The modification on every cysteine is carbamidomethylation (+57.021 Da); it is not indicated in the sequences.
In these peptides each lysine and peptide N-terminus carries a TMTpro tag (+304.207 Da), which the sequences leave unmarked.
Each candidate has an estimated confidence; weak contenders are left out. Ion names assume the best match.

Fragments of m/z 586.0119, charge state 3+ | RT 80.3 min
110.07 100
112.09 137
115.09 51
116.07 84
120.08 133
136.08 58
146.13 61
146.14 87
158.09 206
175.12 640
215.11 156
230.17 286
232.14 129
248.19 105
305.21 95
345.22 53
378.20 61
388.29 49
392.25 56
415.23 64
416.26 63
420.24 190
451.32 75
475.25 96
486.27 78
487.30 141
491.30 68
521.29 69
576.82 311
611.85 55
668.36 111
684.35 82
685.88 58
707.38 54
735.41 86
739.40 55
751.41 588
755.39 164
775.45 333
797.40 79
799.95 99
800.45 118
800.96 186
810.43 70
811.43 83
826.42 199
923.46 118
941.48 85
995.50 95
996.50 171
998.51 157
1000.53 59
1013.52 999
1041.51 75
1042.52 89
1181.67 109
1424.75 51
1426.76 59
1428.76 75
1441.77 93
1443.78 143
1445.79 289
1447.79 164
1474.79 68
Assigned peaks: 175.12 -> y1 | 775.45 -> y7 | 420.24 -> b1 | 491.30 -> b3^2 | 611.85 -> b6^2 | 158.09 -> y1-NH3 | 392.25 -> a1 | 112.09 -> imm R-NH3 | 120.08 -> imm F | 305.21 -> intact tag
Top hit: DKEPGSFIVR
Confidence in the match: fairly high, 90%
Other candidates: none found
Error: -2.1 ppm
Bonds covered: 4 of 9
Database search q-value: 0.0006
Protein's organism: Homo sapiens

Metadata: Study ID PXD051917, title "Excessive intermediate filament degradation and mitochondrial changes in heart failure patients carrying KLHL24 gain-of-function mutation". The sample was taken from Homo sapiens. The peptides result from digestion with trypsin. Fragment spectra were generated by HCD and measured on Orbitrap Exploris 480.